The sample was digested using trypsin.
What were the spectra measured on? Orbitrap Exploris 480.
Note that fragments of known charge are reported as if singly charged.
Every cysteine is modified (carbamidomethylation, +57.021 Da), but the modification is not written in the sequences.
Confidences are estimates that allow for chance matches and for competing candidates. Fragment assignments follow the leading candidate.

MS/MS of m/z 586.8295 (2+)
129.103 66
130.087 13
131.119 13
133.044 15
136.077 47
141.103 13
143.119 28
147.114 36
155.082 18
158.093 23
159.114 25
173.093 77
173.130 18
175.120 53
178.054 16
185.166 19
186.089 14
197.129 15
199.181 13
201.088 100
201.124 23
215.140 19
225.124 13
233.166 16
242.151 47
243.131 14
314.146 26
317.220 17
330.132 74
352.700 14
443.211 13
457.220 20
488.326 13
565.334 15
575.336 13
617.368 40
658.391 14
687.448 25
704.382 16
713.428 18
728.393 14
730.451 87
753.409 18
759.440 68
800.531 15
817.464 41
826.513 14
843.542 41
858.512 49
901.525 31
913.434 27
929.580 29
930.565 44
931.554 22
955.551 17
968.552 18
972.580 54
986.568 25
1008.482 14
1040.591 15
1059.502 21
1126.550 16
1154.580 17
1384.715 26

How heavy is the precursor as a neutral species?
Multiplying (m/z − 1.00728) by 2 gives a neutral mass of 1171.644 Da.

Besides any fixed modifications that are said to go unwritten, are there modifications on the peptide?
Reportable modification: yes; carbamylation on K7.

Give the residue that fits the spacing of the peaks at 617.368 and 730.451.
The distance between the peaks is 113.083, which fits the residue mass of leucine or isoleucine (L/I), 113.084.

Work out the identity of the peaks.
147.11 y1 +K | 317.22 y3 +GL | 488.33 y4 +K[+43.0058] | 617.37 y5 +E | 730.45 y6 +L | 843.54 y7 +I | 972.58 y8 +E | 201.09 b2 +AE | 330.13 b3 +E | 129.10 y1-H2O | 130.09 y1-NH3 | 713.43 y6-NH3 | 826.51 y7-NH3 | 955.55 y8-NH3 | 173.09 a2

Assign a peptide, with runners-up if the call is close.
* AEEILEK[+43.0058]GLK - very likely, 90%

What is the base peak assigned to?
m/z: 201.088 | Ion: b2 | Description: the first 2 residues (AE), charge 1+